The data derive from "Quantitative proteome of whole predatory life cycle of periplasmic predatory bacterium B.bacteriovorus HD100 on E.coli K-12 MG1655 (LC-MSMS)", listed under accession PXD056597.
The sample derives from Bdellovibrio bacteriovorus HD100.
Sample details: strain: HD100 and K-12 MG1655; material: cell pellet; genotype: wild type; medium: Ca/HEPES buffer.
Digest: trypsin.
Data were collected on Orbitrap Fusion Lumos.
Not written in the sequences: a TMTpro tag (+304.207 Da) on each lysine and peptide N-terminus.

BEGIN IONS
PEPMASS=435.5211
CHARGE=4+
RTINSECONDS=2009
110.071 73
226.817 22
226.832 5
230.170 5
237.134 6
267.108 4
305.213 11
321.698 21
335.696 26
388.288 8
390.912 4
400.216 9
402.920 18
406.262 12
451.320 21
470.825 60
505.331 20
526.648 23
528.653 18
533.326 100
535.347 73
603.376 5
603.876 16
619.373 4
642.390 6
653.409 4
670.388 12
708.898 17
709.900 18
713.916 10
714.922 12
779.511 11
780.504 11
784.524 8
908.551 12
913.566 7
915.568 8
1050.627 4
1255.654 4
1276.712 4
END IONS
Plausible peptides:
- EVHEGKK (confident, 98%)
Calculated monoisotopic mass: 1738.0559 Da; Precursor mass error: -0.4 ppm; Backbone bonds with an ion: 5 of 6; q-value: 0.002; Protein: Cyclic nucleotide-binding domain-containing protein (Bd3374, Q6MI06); Position in protein: 227-233; Organism: Bdellovibrio bacteriovorus; Observed mass: 1738.055 Da
What each peak is: 533.326 b2, 110.071 immonium H, 535.347 y4(2+), 470.825 y3(2+), 335.696 b3(2+), 451.320 y1, 505.331 a2, 402.920 y5(3+), 603.876 y5(2+), 670.388 b3, 406.262 a1, 305.213 intact tag, 400.216 b4(2+), 237.134 internal-VH, 642.390 a3, 653.409 y6(2+), 267.108 internal-HE, 619.373 internal-EGK